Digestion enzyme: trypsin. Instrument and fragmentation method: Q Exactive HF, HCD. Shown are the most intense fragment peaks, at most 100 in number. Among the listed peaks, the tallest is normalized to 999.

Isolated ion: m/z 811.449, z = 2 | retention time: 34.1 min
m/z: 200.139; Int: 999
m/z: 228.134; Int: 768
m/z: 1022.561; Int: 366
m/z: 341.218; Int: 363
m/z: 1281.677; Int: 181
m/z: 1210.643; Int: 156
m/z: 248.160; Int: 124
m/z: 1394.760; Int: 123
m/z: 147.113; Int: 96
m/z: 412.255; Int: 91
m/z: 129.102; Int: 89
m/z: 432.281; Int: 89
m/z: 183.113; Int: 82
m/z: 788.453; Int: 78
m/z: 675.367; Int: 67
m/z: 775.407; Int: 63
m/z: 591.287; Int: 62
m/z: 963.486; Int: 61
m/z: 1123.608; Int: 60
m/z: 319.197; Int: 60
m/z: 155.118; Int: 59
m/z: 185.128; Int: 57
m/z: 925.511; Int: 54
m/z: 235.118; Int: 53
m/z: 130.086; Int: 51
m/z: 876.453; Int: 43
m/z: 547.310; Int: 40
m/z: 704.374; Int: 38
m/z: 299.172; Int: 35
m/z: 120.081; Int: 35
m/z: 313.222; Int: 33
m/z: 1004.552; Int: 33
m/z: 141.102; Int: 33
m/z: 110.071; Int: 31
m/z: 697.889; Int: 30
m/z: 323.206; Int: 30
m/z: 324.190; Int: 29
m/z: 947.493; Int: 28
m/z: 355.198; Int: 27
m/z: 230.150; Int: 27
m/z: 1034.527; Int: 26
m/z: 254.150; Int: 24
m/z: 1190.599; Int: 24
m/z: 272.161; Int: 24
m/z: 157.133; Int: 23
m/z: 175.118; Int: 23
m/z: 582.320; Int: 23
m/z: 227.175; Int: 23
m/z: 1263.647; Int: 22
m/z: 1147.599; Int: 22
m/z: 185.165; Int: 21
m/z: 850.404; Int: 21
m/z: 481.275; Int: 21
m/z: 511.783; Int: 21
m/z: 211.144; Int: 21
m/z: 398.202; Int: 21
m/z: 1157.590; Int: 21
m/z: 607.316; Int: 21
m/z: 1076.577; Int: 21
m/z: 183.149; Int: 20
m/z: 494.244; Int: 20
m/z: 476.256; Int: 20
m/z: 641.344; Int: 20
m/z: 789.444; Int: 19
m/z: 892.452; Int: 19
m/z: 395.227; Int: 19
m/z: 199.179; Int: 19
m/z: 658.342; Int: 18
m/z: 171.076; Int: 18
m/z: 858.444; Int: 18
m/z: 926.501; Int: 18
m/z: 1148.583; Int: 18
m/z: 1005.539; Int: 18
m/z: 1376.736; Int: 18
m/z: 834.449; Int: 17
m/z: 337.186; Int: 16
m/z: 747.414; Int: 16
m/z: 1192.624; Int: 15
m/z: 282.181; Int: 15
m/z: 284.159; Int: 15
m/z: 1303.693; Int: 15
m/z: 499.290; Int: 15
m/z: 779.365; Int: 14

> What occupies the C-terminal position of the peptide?
Lysine, K.

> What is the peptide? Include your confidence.
#1 NILASTPHLQDLATK	very strong

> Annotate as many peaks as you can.
147.113 (y1), 248.160 (y2), 319.197 (y3), 432.281 (y4), 547.310 (y5), 675.367 (y6), 788.453 (y7), 925.511 (y8), 1022.561 (y9), 511.783 (y9++), 1123.608 (y10), 1210.643 (y11), 1281.677 (y12), 641.344 (y12++), 1394.760 (y13), 697.889 (y13++), 228.134 (b2), 341.218 (b3), 412.255 (b4), 499.290 (b5), 834.449 (b8), 1303.693 (b12), 129.102 (y1-H2O), 130.086 (y1-NH3), 230.150 (y2-H2O), 658.342 (y6-NH3), 1004.552 (y9-H2O), 1005.539 (y9-NH3), 1192.624 (y11-H2O), 323.206 (b3-H2O), 324.190 (b3-NH3), 395.227 (b4-NH3), 481.275 (b5-H2O), 582.320 (b6-H2O), 200.139 (a2), 313.222 (a3), 157.133 (int LA-CO), 185.128 (int LA), 199.179 (int IL-CO), 227.175 (int IL), 235.118 (int PH), 254.150 (int LAS-H2O), 272.161 (int LAS), 591.287 (int PHLQD), 704.374 (int PHLQDL), 110.071 (Imm-H)

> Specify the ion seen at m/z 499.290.
m/z 499.290 = b5; the first 5 residues (NILAS), charge 1+.

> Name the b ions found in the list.
b2, b3, b4, b5, b8 and b12.